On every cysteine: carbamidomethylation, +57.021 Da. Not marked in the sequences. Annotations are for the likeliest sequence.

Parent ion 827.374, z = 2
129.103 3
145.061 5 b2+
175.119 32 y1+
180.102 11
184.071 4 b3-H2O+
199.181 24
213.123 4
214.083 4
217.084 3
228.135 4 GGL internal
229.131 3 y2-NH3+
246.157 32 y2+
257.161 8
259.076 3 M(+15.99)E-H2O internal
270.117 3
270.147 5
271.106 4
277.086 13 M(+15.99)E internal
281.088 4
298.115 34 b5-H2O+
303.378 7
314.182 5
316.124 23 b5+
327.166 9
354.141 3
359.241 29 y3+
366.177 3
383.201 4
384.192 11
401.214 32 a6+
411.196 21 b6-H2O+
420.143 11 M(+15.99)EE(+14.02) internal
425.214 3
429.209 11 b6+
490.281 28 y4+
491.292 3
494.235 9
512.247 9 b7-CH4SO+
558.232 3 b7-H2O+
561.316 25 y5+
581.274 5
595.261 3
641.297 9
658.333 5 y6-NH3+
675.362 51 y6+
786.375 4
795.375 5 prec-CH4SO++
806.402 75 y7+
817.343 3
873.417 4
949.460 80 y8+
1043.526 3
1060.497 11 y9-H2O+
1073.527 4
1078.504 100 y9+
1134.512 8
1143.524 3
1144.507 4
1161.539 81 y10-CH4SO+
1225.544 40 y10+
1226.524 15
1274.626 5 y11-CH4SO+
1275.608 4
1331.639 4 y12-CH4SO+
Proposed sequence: SGGGGLM(+15.99)EE(+14.02)MNAMLAR
Confidence: very likely, 90%
Mods: oxidation on M7 and methylation on E9
Chemical formula: C65H112N20O24S3
Matched intensity: 80%
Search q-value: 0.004
Source protein: Vasodilator-stimulated phosphoprotein (VASP, P50552)
Protein positions: 258-273
Protein's organism: Homo sapiens
Precursor neutral mass: 1652.733 Da

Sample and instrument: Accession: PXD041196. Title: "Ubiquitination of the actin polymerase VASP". Biological source: Homo sapiens. Conditions of this sample: strain: HEK293; material: immunoprecipitated Myc-VASP gel band; genotype: overexpression of Myc-tagged human VASP; treatment: MG-132; dose: 10 µM; time: 1 h; extract: Myc immunoprecipitation. Protein digestion was performed with trypsin. Spectra were recorded on Q Exactive HF using HCD fragmentation.